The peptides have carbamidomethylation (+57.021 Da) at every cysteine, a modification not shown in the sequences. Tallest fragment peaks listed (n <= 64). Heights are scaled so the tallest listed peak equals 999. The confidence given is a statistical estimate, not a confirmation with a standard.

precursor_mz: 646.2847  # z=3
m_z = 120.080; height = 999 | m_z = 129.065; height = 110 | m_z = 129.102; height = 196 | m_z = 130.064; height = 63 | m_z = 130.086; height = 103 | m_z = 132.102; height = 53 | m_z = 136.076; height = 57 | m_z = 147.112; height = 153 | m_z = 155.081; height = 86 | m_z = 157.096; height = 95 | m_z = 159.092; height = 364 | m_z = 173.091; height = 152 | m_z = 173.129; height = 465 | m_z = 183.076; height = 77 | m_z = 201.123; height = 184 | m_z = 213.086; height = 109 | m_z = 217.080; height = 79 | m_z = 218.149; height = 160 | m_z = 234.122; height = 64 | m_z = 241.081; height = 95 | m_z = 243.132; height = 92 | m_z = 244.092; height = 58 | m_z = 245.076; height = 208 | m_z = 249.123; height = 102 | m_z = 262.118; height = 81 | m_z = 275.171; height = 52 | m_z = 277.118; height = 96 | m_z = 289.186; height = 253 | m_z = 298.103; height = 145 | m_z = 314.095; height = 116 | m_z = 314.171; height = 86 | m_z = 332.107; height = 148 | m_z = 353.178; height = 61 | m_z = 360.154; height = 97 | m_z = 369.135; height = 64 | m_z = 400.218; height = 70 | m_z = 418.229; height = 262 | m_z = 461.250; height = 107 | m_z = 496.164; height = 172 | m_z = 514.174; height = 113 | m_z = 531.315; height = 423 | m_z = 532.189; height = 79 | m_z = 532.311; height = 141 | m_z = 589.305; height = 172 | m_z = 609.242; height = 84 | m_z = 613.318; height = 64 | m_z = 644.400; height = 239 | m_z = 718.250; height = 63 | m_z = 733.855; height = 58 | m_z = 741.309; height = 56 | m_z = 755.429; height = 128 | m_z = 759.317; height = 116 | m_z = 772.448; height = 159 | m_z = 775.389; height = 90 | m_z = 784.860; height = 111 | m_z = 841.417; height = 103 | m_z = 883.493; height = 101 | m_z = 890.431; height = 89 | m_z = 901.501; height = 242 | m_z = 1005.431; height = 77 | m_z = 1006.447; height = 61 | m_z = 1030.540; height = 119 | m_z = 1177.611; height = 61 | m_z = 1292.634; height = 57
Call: SIEDPFDQDDWGAWQK
Estimated confidence: probable, 95%
PTMs: none; Cleavages seen: 7 of 15; Source protein: Alpha-enolase (ENO1, P06733); Cleavage: one end was not made by the enzyme
Ions assigned:
| m/z | ion |
|---|---|
| 147.112 | y1 |
| 275.171 | y2 |
| 461.250 | y3 |
| 589.305 | y5 |
| 775.389 | y6 |
| 1005.431 | y8 |
| 201.123 | b2 |
| 129.102 | y1-H2O |
| 130.086 | y1-NH3 |
| 173.129 | a2 |
| 360.154 | DPF internal |
| 120.080 | Imm-F |
| 159.092 | Imm-W |

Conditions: Sample from Homo sapiens. Proteins were digested with trypsin. Mass spectrometer: LTQ Orbitrap Elite. Fragmentation method: HCD.